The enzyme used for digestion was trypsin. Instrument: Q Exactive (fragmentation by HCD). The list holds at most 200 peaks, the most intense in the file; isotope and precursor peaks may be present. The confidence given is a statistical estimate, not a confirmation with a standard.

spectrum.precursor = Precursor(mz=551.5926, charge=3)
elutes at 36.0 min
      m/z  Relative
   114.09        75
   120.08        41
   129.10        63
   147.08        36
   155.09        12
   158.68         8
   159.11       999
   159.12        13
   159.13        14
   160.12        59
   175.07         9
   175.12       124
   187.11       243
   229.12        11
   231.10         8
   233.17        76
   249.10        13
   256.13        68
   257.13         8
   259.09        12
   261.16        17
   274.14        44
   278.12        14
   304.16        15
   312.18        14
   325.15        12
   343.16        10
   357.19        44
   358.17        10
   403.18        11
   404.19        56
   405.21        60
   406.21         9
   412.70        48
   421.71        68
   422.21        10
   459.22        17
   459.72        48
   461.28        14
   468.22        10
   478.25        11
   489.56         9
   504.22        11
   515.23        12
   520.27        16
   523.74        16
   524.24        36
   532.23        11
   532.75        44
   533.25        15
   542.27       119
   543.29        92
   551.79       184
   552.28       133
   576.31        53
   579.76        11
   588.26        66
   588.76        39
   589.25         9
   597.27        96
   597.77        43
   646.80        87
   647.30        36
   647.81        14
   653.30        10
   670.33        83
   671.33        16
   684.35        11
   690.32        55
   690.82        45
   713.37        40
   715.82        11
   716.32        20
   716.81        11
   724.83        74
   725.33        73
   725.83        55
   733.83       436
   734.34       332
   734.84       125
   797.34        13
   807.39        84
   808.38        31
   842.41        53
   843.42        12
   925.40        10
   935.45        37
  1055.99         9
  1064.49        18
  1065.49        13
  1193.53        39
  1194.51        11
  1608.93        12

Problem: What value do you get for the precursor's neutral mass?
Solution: Computed: 1651.756 Da. Method: (m/z − 1.00728) × 3.

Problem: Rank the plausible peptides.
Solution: {"SVSSVEEQHQHTER": 0.99}

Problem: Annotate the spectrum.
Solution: 175.12 -> y1, 304.16 -> y2, 405.21 -> y3, 542.27 -> y4, 670.33 -> y5, 807.39 -> y6, 404.19 -> y6^2+, 935.45 -> y7, 468.22 -> y7^2+, 1064.49 -> y8, 532.75 -> y8^2+, 1193.53 -> y9, 597.27 -> y9^2+, 646.80 -> y10^2+, 690.32 -> y11^2+, 733.83 -> y12^2+, 489.56 -> y12^3+, 187.11 -> b2, 274.14 -> b3, 653.30 -> y5-17, 459.22 -> y7-18^2+, 459.72 -> y7-17^2+, 523.74 -> y8-18^2+, 588.26 -> y9-18^2+, 724.83 -> y12-18^2+, 256.13 -> b3-18, 343.16 -> b4-18, 159.11 -> a2, 147.08 -> int SS-28, 175.07 -> int SS, 229.12 -> int VE, 259.09 -> int EE, 403.18 -> int HQH, 160.12 -> a2 13C, 257.13 -> b3-18 13C, 406.21 -> y3 13C, 533.25 -> y8^2+ 13C, 588.76 -> y9-18^2+ 13C, 597.77 -> y9^2+ 13C, 647.30 -> y10^2+ 13C, 647.81 -> y10^2+ 13C2, 690.82 -> y11^2+ 13C, 725.33 -> y12-18^2+ 13C, 725.83 -> y12-18^2+ 13C2, 734.34 -> y12^2+ 13C, 734.84 -> y12^2+ 13C2, 1065.49 -> y8 13C